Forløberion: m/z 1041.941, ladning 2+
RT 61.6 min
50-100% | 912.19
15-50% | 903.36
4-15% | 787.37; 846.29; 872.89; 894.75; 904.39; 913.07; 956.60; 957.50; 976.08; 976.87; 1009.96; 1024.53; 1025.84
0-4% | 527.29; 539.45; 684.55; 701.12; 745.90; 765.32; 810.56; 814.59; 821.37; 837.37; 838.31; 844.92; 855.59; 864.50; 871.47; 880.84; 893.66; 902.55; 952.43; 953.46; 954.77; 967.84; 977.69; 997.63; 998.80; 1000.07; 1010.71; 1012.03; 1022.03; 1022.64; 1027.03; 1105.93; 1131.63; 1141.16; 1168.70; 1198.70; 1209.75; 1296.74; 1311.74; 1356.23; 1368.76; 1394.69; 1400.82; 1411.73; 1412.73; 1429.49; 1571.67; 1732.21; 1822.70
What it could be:
* LFPNSLDQTDMHGDSEYN	almost certain
Bonds covered: 5 of 17
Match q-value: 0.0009
Specificity: one end was not made by the enzyme
Stretches of unproven order: L1-F2, P3-D7, Q8-D10, G13-N18
Annotation:
912.19: y16²⁺
787.37: b7
821.37: y7
1822.70: y16
684.55: y6
952.43: y8
1131.63: b10

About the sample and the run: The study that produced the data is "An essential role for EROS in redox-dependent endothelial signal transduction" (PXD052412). The specimen is from Homo sapiens. Sample details: strain: HUVEC; material: cells. The peptides come from proteins digested with trypsin. The instrument was LTQ Orbitrap Elite, and the fragmentation method was CID. Fragments were measured at unit resolution, so match them within 0.5 m/z.